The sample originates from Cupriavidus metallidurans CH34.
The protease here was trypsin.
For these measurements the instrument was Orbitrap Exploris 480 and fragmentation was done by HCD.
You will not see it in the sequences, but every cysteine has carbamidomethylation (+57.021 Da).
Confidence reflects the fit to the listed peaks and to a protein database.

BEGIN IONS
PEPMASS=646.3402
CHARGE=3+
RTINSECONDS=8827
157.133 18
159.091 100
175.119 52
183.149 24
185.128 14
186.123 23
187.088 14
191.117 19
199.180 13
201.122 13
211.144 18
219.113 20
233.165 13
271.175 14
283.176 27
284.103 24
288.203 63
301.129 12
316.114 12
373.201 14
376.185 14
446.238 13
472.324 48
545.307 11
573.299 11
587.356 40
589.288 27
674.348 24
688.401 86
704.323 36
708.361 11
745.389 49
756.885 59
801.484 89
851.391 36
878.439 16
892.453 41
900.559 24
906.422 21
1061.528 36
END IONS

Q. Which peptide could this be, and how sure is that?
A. FATSLAAEDMVLTDAILR
Confidence: 99%

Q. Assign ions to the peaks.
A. int(LA-CO) (157.133) | y1 (175.119) | int(LA) (185.128) | a2 (191.117) | int(SL) (201.122) | b2 (219.113) | y2-NH3 (271.175) | y2 (288.203) | int(AED) (316.114) | y4 (472.324) | b6-H2O (573.299) | y5 (587.356) | y6 (688.401) | y7 (801.484) | y8 (900.559) | b9 (906.422)

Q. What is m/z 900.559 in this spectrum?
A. The peak at m/z 900.559 comes from y8, that is, the last 8 residues (VLTDAILR), charge 1+.